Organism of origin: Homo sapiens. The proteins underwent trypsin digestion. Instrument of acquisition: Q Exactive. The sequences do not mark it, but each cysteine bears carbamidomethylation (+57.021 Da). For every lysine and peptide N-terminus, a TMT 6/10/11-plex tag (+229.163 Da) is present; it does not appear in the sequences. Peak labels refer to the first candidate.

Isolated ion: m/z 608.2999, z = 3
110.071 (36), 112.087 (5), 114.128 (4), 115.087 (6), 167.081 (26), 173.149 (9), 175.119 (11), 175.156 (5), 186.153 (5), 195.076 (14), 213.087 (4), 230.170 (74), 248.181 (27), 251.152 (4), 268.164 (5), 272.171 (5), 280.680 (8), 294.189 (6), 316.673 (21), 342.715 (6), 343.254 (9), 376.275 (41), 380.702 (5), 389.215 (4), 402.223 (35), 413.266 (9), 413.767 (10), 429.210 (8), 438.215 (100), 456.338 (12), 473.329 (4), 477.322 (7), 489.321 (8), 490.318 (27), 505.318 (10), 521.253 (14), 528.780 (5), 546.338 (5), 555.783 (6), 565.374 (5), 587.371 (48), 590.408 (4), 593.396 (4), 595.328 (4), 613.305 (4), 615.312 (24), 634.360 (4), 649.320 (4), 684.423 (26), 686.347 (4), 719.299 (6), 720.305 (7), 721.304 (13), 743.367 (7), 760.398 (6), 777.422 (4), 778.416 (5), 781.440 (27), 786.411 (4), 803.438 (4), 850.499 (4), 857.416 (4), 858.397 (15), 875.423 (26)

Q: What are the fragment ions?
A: 438.215 (b6^2+), 230.170 (whole tag), 587.371 (y3), 376.275 (y1), 490.318 (y2), 875.423 (b6), 684.423 (y4), 615.312 (b3-17), 316.673 (b3^2+), 858.397 (b6-17), 521.253 (b8-98^2+), 429.210 (b6-18^2+), 489.321 (a2), 743.367 (b5-17), 342.715 (y4^2+), 760.398 (b5), 294.189 (y3^2+), 380.702 (b5^2+), 112.087 (R-17 immonium), 686.347 (b4-17), 213.087 (internal DP), 850.499 (y6-98), 857.416 (b6-18)

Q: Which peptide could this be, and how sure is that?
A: MRDAGDPS(ph)PPNK
Estimated probability: 99%

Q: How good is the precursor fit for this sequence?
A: Calculated m/z: 608.3023; error: -3.9 ppm.

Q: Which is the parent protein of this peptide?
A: WW domain-containing adapter protein with coiled-coil (WAC, Q9BTA9), residues 46 to 57.

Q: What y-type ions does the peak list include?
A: y1, y2, y3 and y4.

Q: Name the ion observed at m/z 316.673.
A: The annotation at m/z 316.673 is b3^2+, which stands for the first 3 residues (MRD), charge 2+.